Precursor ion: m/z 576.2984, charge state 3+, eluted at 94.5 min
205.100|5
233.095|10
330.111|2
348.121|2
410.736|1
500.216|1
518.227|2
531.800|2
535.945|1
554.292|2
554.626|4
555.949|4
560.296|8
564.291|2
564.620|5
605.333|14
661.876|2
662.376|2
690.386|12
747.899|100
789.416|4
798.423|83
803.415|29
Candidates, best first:
1) MTDGLFLEAFREVAK | 0.99
Mods: none; Formula: C78H123N19O23S; Calculated monoisotopic mass: 1725.8760 Da; Error: -1.5 ppm; Share of listed intensity explained: 81%; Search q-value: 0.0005; Neutral mass: 1725.873 Da; Order not shown by the fragments: L7-E8, A9-K15
Ion assignments:
m/z 410.736: y7 2+
m/z 531.800: y9 2+
m/z 605.333: y10 2+
m/z 661.876: y11 2+
m/z 690.386: y12 2+
m/z 747.899: y13 2+
m/z 798.423: y14 2+
m/z 233.095: b2
m/z 348.121: b3
m/z 518.227: b5
m/z 789.416: y14-H2O 2+
m/z 330.111: b3-H2O
m/z 500.216: b5-H2O
m/z 205.100: a2
m/z 662.376: y11 2+ iso1

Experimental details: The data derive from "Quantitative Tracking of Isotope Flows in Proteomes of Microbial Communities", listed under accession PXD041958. Sample conditions: organism: acid mine drainage microbial community; material: biofilm; time: time point 0; setting: laboratory bioreactor, 40 °C, aerobic. The peptides come from proteins digested with trypsin. Fragmentation: CID; instrument: LTQ Orbitrap Velos.